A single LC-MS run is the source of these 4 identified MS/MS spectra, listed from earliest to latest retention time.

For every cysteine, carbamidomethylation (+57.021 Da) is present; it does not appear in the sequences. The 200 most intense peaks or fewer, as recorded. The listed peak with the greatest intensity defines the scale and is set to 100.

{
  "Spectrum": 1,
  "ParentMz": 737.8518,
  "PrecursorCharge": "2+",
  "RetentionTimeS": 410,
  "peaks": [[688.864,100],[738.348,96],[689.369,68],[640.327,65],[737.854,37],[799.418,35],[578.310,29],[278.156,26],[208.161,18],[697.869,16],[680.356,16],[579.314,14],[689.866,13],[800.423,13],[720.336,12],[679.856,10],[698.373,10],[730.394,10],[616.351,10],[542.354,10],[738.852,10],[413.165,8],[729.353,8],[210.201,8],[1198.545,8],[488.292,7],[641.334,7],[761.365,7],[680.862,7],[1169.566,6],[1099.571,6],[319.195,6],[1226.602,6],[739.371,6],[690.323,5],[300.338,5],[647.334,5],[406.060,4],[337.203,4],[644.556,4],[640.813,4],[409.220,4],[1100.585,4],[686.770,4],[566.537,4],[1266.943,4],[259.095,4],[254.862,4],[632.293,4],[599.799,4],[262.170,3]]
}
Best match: R[Label:13C(6)]DPLQNS[Phospho]PGSEGK[Label:2H(4)]
P(correct): 0.99
Precursor mass error: +2.2 ppm
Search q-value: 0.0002
Taxon: Homo sapiens
Precursor neutral mass: 1473.689 Da
Residues the ladder does not order: R1-D2, P3-L4, P8-S10, G12-K13
Fragment matches:
mz,ion
208.161,y2
337.203,y3
578.310,y6
278.156,b2
488.292,b4
616.351,b5
730.394,b6
319.195,y3-18
647.334,y7-98
1099.571,y11-98
799.418,b7-98
1169.566,b11-98
688.864,p-98^2
737.854,p^2
579.314,y6+i
689.369,p-98^2+i
689.866,p-98^2+2i
800.423,b7-98+i

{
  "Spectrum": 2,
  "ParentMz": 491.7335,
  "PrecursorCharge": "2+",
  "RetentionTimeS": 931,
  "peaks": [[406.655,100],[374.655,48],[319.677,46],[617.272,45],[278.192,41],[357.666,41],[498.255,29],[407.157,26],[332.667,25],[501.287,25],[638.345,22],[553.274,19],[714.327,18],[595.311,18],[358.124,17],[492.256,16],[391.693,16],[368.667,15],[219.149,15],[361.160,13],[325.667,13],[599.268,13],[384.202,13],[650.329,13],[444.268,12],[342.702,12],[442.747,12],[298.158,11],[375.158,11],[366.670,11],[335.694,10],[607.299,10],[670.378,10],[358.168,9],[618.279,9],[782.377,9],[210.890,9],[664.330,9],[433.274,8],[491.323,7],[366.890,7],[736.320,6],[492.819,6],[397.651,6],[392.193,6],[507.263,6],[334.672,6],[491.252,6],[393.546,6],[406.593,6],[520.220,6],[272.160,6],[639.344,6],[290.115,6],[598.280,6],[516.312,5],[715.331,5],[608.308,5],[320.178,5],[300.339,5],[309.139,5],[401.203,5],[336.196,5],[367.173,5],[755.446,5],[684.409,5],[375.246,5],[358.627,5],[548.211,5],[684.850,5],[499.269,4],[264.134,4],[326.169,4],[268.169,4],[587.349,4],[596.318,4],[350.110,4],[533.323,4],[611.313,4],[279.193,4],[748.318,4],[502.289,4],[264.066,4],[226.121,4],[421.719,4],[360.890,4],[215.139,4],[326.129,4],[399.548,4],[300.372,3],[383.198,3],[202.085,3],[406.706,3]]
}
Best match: FVHGPS[Phospho]PR[Label:13C(6)]
P(correct): 0.99
Precursor mass error: -0.5 ppm
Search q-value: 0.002
Taxon: Homo sapiens
Precursor neutral mass: 981.452 Da
Residues the ladder does not order: F1-V2, G4-S6, P7-R8
Fragment matches:
mz,ion
278.192,y2
599.268,y5
736.320,y6
368.667,y6^2
384.202,b3
444.268,y4-98
501.287,y5-98
638.345,y6-98
319.677,y6-98^2
607.299,b6-98
219.149,a2
442.747,p-98^2
279.193,y2+i
320.178,y6-98^2+i
502.289,y5-98+i
608.308,b6-98+i
639.344,y6-98+i

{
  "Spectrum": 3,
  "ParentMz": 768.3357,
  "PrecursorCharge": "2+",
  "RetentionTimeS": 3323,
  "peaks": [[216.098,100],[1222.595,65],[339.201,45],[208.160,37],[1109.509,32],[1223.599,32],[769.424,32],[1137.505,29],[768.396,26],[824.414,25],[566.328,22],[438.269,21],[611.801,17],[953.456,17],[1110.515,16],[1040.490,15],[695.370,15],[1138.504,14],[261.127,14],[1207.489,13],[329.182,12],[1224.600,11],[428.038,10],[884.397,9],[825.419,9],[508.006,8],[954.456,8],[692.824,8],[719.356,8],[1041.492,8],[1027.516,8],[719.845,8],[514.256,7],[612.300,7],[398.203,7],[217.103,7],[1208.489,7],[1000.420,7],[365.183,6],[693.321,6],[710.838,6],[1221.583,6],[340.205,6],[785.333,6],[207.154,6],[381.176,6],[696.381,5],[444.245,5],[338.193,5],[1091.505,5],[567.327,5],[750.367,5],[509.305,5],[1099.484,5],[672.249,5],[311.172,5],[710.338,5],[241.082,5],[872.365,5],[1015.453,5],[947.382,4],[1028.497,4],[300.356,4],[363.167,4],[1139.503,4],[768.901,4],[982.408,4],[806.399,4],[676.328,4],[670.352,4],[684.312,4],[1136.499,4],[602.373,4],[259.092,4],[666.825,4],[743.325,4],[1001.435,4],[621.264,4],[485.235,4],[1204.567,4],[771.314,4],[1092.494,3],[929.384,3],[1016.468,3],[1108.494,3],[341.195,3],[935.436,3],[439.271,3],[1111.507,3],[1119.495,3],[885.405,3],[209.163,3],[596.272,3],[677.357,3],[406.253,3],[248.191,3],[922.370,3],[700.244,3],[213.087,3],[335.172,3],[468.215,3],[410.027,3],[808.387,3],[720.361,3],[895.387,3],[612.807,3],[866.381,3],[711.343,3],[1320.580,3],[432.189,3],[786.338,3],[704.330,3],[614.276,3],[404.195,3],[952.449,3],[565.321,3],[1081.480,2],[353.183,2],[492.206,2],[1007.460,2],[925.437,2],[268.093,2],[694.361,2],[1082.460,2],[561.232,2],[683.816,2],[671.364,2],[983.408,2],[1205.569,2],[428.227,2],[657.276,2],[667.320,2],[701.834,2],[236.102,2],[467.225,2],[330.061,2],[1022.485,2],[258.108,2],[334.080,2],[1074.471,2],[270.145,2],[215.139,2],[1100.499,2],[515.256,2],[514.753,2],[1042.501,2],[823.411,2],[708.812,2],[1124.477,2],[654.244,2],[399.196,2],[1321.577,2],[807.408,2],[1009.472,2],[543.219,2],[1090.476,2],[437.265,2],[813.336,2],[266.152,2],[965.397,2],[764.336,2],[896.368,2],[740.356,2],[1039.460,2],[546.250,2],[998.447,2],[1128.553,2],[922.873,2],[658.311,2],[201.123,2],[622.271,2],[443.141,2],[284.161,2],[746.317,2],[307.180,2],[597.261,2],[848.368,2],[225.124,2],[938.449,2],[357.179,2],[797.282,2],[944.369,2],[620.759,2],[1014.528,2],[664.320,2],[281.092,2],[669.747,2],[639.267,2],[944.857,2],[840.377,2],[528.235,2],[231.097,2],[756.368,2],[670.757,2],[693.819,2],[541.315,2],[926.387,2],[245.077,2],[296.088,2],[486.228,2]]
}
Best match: SQLS[Phospho]SEEEGAVMGK[Label:2H(4)]
P(correct): 0.99
Precursor mass error: +2.9 ppm
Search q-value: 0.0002
Taxon: Homo sapiens
Precursor neutral mass: 1534.657 Da
Residues the ladder does not order: S1-Q2, G13-K14
Fragment matches:
mz,ion
208.160,y2
339.201,y3
438.269,y4
509.305,y5
566.328,y6
695.370,y7
824.414,y8
953.456,y9
1040.490,y10
1207.489,y11
1320.580,y12
216.098,b2
329.182,b3
677.357,y7-18
806.399,y8-18
404.195,y8-17^2
1022.485,y10-18
1109.509,y11-98
1222.595,y12-98
611.801,y12-98^2
311.172,b3-18
398.203,b4-98
485.235,b5-98
614.276,b6-98
743.325,b7-98
872.365,b8-98
929.384,b9-98
1000.420,b10-98
1099.484,b11-98
231.097,internal EE-28
241.082,internal EE-18
258.108,internal EGA
259.092,internal EE
281.092,internal LS[Phospho]
357.179,internal EGAV
209.163,y2+i
217.103,b2+i
340.205,y3+i
439.271,y4+i
567.327,y6+i
612.300,y12-98^2+i
612.807,y12-98^2+2i
807.408,y8-18+i
825.419,y8+i
954.456,y9+i
1041.492,y10+i
1042.501,y10+2i
1110.515,y11-98+i
1208.489,y11+i
1223.599,y12-98+i
1224.600,y12-98+2i
1321.577,y12+i

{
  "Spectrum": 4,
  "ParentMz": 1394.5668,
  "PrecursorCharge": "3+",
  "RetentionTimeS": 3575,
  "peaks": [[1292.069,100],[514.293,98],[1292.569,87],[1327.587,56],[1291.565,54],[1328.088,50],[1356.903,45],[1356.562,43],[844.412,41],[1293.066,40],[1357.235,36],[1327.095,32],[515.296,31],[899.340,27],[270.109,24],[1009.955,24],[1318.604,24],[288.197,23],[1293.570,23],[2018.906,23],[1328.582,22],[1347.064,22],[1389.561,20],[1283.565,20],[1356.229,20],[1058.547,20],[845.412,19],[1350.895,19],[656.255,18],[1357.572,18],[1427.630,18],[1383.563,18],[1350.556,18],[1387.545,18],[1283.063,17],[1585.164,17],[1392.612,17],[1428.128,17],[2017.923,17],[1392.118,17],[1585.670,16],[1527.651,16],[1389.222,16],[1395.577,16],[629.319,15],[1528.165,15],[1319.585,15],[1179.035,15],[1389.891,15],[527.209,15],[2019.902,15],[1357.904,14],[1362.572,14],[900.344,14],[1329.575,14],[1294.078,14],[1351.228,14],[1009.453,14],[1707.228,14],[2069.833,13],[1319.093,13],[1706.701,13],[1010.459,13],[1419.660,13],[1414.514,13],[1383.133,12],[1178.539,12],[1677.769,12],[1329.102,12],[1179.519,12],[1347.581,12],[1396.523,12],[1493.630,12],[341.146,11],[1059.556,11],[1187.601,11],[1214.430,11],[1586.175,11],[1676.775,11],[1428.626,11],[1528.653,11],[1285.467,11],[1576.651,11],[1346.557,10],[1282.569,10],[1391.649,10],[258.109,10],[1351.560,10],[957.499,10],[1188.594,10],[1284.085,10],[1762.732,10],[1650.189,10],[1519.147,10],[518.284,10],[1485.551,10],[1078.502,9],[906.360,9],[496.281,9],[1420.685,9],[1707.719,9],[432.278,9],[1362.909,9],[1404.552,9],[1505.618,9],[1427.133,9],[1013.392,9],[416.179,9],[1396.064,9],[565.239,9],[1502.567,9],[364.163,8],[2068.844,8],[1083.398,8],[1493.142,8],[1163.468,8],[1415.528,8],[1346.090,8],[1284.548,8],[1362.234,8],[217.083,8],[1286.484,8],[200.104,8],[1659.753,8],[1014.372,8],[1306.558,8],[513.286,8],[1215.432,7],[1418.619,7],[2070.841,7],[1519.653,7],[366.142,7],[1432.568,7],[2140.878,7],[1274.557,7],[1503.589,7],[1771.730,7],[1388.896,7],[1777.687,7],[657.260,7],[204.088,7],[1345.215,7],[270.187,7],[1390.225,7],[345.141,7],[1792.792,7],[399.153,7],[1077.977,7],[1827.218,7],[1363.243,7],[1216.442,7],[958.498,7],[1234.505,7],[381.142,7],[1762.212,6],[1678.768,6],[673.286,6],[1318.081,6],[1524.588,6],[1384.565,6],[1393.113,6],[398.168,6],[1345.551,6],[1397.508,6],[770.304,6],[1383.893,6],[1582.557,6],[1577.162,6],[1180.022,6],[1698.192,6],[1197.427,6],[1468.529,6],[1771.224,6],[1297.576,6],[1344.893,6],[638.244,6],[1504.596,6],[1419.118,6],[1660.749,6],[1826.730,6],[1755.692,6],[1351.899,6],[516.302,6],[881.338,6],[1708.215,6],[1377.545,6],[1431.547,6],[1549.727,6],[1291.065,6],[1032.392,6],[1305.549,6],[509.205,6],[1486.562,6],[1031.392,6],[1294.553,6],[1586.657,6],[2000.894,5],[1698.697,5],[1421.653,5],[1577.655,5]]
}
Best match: QASEQENEDS[Phospho]MAEAPESNHPEDQETMETISQDPEHK[Label:2H(4)]
P(correct): 0.99
Precursor mass error: +5.1 ppm
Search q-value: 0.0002
Taxon: Homo sapiens
Precursor neutral mass: 4180.679 Da
Residues the ladder does not order: Q1-A2, S3-E4, Q5-E6, E8-D9, S10-M11, A12-E13, P15-E16, S17-N18, P20-D22, Q23-E24, S30-Q31, P33-E34, H35-K36
Fragment matches:
mz,ion
288.197,y2
514.293,y4
629.319,y5
844.412,y7
957.499,y8
1058.547,y9
1187.601,y10
1318.604,y11
1419.660,y12
1676.775,y14
2017.923,y17
1009.453,y17^2
1077.977,y18^2
1178.539,y20^2
1291.565,y22^2
1327.095,y23^2
1427.133,y25^2
1698.192,y29^2
200.104,b2
416.179,b4
673.286,b6
1031.392,b9
270.187,y2-18
496.281,y4-18
1659.753,y14-17
2000.894,y17-17
1234.505,y21-17^2
1282.569,y22-18^2
1318.081,y23-18^2
1418.619,y25-17^2
270.109,b3-17
398.168,b4-18
399.153,b4-17
527.209,b5-17
656.255,b6-17
770.304,b7-17
899.340,b8-17
1013.392,b9-18
1014.372,b9-17
1431.547,b13-98
1502.567,b14-98
1582.557,b14-18
1383.563,b25-98^2
1388.896,p-17^3
217.083,internal SE
258.109,internal EQ
341.146,internal QDP
345.141,internal SEQ
364.163,internal HPE
565.239,internal PESNH
515.296,y4+i
516.302,y4+2i
657.260,b6-17+i
845.412,y7+i
900.344,b8-17+i
958.498,y8+i
1009.955,y17^2+i
1010.459,y17^2+2i
1032.392,b9+i
1059.556,y9+i
1179.035,y20^2+i
1188.594,y10+i
1283.063,y22-18^2+i
1283.565,y22-18^2+2i
1292.069,y22^2+i
1292.569,y22^2+2i
1293.066,y22^2+3i
1327.587,y23^2+i
1328.088,y23^2+2i
1328.582,y23^2+3i
1389.222,p-17^3+i
1389.561,p-17^3+2i
1389.891,p-17^3+3i
1419.118,y25-17^2+i
1427.630,y25^2+i
1428.128,y25^2+2i
1428.626,y25^2+3i
1660.749,y14-17+i
1677.769,y14+i
1678.768,y14+2i
1698.697,y29^2+i

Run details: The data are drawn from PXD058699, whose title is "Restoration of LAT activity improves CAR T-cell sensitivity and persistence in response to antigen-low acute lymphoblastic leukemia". The sample analysed here came from Homo sapiens. Recorded for this sample: strain: Jurkat (CD22BBz CAR clone) co-incubated with NALM6; material: cells; time: 15 min co-incubation; extract: phosphopeptides (TiO2 and Fe-NTA enrichment); fraction: high pH fraction 6. Enzyme used for proteolysis: trypsin. Fragmentation was carried out by HCD, with Q Exactive HF-X as the instrument.